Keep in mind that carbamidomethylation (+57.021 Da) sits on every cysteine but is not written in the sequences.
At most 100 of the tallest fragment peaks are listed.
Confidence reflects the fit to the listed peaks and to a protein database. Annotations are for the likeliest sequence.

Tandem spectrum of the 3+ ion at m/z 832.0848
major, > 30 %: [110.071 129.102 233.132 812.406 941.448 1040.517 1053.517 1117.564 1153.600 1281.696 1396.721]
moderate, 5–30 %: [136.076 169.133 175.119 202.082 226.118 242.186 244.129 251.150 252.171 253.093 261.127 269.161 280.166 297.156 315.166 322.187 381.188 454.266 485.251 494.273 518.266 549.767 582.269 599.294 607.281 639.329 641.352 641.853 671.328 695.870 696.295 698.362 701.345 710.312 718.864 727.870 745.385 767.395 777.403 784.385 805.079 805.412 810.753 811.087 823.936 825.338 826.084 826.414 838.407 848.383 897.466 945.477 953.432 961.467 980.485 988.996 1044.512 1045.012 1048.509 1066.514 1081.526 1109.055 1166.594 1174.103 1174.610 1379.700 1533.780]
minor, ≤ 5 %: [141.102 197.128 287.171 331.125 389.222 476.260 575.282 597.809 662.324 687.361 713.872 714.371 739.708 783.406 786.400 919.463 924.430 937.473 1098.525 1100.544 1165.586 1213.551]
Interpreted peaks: y1 +R at 175.119 | y2 +F at 322.187 | y3 +Y at 485.251 | y4 +N at 599.294 | y5 +V at 698.362 | y6 +N at 812.406 | y7 +E at 941.448 | y8 +V at 1040.517 | y9 +L at 1153.600 | y10 +K at 1281.696 | y10^2 at 641.352 | y11 +D at 1396.721 | y12 +H at 1533.780 | y12^2 at 767.395 | y13^2 +L at 823.936 | y15^2 +NE at 945.477 | y16^2 +S at 988.996 | y17^2 +E at 1053.517 | y18^2 +K at 1117.564 | y19^2 +L at 1174.103 | b2 +M[Oxidation]L at 261.127 | b3 +K at 389.222 | b4 +E at 518.266 | b7 +SNE at 848.383 | b8 +L at 961.467 | b9 +H at 1098.525 | b9^2 at 549.767 | b10 +D at 1213.551 | b10^2 at 607.281 | b11^2 +K at 671.328 | b12^2 +L at 727.870 | b13^2 +V at 777.403 | y4-17 at 582.269 | y7-17 at 924.430 | y11-17 at 1379.700 | y16-17^2 at 980.485 | y17-18^2 at 1044.512 | y17-17^2 at 1045.012 | y18-17^2 at 1109.055 | y19-17^2 at 1165.586 | b2-64 at 197.128 | b4-64 at 454.266 | b7-64 at 784.385 | b8-64 at 897.466 | b11-18^2 at 662.324 | b12-18^2 at 718.864 | a2 at 233.132 | p-64^3 at 810.753 | p-18^3 at 826.084 | p-17^3 at 826.414 | SN internal at 202.082 | LK internal at 242.186 | DK internal at 244.129 | LH internal at 251.150 | HD internal at 253.093 | ESN internal at 331.125 | HDK internal at 381.188 | LHDK internal at 494.273 | immonium H at 110.071 | immonium Y at 136.076 | y10^2+i at 641.853 | p-64^3+i at 811.087 | y19^2+i at 1174.610
Rank 1: M[Oxidation]LKESNELHDKLVENVNYFR [99%]
PTMs: oxidation on M1 | Error: +0.1 ppm | Protein match: 2-amino-3-ketobutyrate coenzyme A ligase (kbl, A0A2G9II59) | Observed mass: 2493.233 Da | Order not fixed by the main ion series: N6-E7

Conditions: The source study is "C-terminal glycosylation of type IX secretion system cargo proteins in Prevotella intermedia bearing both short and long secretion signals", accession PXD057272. Taxon: Prevotella intermedia ATCC 25611 = DSM 20706. Conditions of this sample: strain: ATCC 25611; medium: brain-heart infusion and tryptic soy broth with hemin, vitamin K and cysteine; time: 24 h growth. For digestion, trypsin was used. Recorded on Orbitrap Fusion Lumos.